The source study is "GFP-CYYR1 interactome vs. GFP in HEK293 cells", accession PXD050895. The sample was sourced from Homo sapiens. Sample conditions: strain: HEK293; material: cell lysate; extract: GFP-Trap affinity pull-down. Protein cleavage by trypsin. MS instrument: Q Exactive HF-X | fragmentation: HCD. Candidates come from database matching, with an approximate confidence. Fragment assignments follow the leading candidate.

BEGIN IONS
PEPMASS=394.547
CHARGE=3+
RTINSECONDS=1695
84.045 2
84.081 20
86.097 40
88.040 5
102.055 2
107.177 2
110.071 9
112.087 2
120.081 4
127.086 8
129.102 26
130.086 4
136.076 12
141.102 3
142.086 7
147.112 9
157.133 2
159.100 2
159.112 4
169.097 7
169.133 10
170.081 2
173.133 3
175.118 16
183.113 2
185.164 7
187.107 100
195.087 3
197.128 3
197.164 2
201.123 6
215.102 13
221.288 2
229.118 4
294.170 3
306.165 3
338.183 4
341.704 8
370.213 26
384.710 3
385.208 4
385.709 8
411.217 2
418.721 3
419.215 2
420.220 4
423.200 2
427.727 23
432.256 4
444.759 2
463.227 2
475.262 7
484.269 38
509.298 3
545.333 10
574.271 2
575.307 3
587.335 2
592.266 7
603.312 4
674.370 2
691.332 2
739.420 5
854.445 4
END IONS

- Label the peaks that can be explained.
  84.045 Imm-E-18, 84.081 Imm-K-17, 86.097 Imm-L/I, 88.040 a1, 102.055 Imm-E, 110.071 Imm-H, 112.087 Imm-R-17, 129.102 y1-18, 130.086 y1-17, 147.112 y1, 187.107 a2, 195.087 internal GH, 201.123 internal LD-28, 215.102 b2, 229.118 internal LD, 341.704 y5(2+), 370.213 y6(2+), 385.208 internal VLDG, 418.721 y7-18(2+), 419.215 y7-17(2+), 423.200 internal LDGH, 427.727 y7(2+), 432.256 y3, 475.262 y8-18(2+), 484.269 y8(2+), 739.420 y6, 854.445 y7

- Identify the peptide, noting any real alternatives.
  DVLDGHLREK (prob. 99%)

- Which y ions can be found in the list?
  y1, y3, y5, y6, y7 and y8.